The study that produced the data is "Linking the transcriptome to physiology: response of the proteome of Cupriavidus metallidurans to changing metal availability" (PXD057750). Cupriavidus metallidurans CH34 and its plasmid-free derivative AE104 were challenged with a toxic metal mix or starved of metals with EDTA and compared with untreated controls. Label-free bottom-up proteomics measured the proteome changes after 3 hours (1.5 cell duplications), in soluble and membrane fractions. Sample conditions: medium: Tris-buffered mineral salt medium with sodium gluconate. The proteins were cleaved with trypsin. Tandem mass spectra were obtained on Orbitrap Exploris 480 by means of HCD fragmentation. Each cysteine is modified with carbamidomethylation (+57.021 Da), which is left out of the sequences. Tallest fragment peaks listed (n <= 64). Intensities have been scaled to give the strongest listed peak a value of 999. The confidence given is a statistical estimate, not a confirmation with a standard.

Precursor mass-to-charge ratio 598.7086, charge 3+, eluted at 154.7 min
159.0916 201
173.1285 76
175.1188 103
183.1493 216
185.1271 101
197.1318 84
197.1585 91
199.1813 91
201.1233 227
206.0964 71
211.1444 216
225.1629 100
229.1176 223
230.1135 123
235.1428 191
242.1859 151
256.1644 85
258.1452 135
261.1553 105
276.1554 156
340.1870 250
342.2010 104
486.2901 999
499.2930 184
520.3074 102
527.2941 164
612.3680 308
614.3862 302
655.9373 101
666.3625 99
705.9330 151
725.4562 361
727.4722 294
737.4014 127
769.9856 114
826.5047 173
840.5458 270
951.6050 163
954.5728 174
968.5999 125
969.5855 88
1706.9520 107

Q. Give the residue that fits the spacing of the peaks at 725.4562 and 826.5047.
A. The two peaks differ by 101.0485; this matches threonine (T), residue mass 101.0477.

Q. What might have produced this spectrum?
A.
- AALKDLLTQLLKPLEK	99%

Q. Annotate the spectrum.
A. 276.1554: y2, 486.2901: y4, 614.3862: y5, 727.4722: y6, 840.5458: y7, 968.5999: y8, 705.9330: y12^2, 769.9856: y13^2, 256.1644: b3, 499.2930: b5, 612.3680: b6, 725.4562: b7, 826.5047: b8, 954.5728: b9, 258.1452: y2-H2O, 951.6050: y8-NH3, 183.1493: int PL-CO, 185.1271: int AL, 201.1233: int DL-CO, 211.1444: int PL, 229.1176: int DL, 230.1135: int TQ, 242.1859: int LK, 340.1870: int PLE, 342.2010: int DLL

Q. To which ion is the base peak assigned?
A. The peak at m/z 486.2901 is y4: the last 4 residues (PLEK), charge 1+.

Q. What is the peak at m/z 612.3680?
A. Ion b6 is the peak at m/z 612.3680: the first 6 residues (AALKDL), charge 1+.

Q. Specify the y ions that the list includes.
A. y2, y4, y5, y6, y7, y8, y12 and y13.

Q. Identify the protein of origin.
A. Signal recognition particle receptor FtsY (ftsY, Q1LRQ9), residues 116 to 131.